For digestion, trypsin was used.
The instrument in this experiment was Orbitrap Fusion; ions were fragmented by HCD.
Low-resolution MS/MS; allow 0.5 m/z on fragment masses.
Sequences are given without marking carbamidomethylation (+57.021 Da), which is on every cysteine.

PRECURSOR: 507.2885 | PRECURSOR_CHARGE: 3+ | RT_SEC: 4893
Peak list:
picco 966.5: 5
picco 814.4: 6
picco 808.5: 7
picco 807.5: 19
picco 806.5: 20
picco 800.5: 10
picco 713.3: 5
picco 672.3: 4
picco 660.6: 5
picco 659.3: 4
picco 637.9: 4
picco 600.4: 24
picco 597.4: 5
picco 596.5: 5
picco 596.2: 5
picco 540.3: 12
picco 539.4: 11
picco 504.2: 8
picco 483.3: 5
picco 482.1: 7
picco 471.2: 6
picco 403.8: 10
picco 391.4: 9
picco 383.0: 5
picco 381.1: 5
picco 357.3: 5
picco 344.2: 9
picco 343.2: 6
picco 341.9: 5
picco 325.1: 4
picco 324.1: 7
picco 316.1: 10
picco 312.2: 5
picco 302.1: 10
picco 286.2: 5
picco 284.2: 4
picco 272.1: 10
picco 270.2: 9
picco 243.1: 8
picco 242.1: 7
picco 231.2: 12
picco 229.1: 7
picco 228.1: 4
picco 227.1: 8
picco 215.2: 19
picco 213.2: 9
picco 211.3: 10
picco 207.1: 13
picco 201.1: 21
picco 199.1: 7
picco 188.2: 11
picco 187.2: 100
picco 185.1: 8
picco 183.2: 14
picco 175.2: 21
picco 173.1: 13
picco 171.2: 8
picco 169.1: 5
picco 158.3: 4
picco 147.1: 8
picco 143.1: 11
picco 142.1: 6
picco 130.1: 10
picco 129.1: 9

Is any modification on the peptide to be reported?
None.

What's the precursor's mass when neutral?
1518.844 Da, the result of (m/z minus 1.00728) times 3.

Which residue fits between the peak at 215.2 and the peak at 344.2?
The gap equals 129.0 and corresponds to glutamate (E), which has a residue mass of 129.0.

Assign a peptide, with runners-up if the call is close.
1. TIEVLGTPINGLHR 0.99

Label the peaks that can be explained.
175.2: y1
187.2: a2
215.2: b2
312.2: y2
316.1: a3
344.2: b3
403.8: y7++
539.4: y10++ or b11-H2O++
806.5: y7

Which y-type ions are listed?
y1, y2 and y7.

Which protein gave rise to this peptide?
TIR domain-containing protein (AB1Y20_005630, A0AB34J4V3), residues 441 to 454.